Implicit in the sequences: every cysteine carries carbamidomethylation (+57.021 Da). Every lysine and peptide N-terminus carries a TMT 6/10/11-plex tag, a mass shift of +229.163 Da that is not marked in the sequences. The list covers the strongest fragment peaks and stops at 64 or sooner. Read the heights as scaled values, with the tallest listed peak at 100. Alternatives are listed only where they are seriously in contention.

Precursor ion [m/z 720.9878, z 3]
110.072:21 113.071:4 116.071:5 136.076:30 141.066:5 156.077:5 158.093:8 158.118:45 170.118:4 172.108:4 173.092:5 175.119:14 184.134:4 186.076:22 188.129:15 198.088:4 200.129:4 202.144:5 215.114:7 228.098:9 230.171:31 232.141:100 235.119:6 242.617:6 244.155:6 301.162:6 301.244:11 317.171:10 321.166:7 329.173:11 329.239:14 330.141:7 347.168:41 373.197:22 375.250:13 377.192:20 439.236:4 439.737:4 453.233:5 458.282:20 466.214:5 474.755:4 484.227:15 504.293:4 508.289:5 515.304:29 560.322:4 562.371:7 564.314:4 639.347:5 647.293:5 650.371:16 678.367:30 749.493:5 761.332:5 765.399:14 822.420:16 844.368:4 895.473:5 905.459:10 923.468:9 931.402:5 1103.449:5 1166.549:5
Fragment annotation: 175.12 -> y(1), 232.14 -> y(2), 347.17 -> y(3), 484.23 -> y(4), 242.62 -> y(4)²⁺, 647.29 -> y(5), 761.33 -> y(6), 329.24 -> b(1), 458.28 -> b(2), 515.30 -> b(3), 678.37 -> b(4), 765.40 -> b(5), 822.42 -> b(6), 923.47 -> b(7), 1166.55 -> b(10), 158.09 -> y(1)-NH3, 215.11 -> y(2)-NH3, 330.14 -> y(3)-NH3, 466.21 -> y(4)-H2O, 844.37 -> y(7)-CH4SO, 931.40 -> y(8)-CH4SO, 1103.45 -> y(10)-CH4SO, 905.46 -> b(7)-H2O, 301.24 -> a(1), 650.37 -> a(4), 895.47 -> a(7), 173.09 -> int(TA), 110.07 -> Imm-H, 136.08 -> Imm-Y, 230.17 -> cleaved tag
Putative peptide: VEGYSGTAGDSM[+15.9949]NYHN[+0.9840]GR
Probability correct: 0.99
Modifications: oxidation on M12 and deamidation on N16 | Calculated mass: 2159.9381 Da | Share of listed intensity explained: 63% | Backbone bonds with an ion: 14 of 17 | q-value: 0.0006 | Protein: Tenascin (Tnc, Q80YX1) | Residues: 2012-2029 | Organism: Mus musculus

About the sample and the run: The sample is from Mus musculus. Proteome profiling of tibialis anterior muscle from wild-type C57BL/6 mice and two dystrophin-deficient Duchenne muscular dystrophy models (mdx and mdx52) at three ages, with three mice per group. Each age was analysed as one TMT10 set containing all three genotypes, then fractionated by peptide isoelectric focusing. Sample conditions: strain: C57BL/6 background; material: tibialis anterior muscle; health: mixed: healthy and Duchenne muscular dystrophy models; multiplexed genotypes: wild type, mdx, mdx52 (3 mice each); fraction: IEF fraction 32. Proteolysis was carried out with trypsin. The instrument was Q Exactive, and the fragmentation method was HCD.